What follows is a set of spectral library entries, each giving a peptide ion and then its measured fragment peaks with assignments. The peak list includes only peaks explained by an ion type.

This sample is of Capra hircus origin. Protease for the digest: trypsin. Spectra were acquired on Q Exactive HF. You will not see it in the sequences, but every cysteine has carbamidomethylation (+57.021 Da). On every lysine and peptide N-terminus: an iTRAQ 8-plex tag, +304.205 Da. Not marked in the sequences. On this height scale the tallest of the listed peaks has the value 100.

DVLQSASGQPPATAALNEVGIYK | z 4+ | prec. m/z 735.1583
519.304 100 = b2; 632.387 91 = b3; 614.378 82 = y2; 420.234 77 = b1;
451.314 75 = y1; 784.483 68 = y4; 760.445 57 = b4; 136.076 57 = immonium Y;
1190.626 52 = b9; 509.269 40 = int(PPATAA); 101.071 29 = immonium Q; 829.469 29 = b5-H2O;
847.469 28 = b5; 918.516 27 = b6; 266.150 25 = int(PPA); 102.055 22 = immonium E;
305.209 20 = intact tag; 145.061 19 = int(SG); 141.102 18 = int(PA-CO); 186.087 16 = int(GQ);
900.497 16 = b6-H2O; 273.120 16 = int(SGQ); 883.544 14 = y5; 1062.568 13 = b8;
169.097 13 = int(PA); 1005.543 13 = b7; 1162.630 12 = a9; 732.447 11 = a4;
394.204 10 = int(QPPA); 727.464 10 = y3; 159.077 10 = int(SA)
P(correct): 99%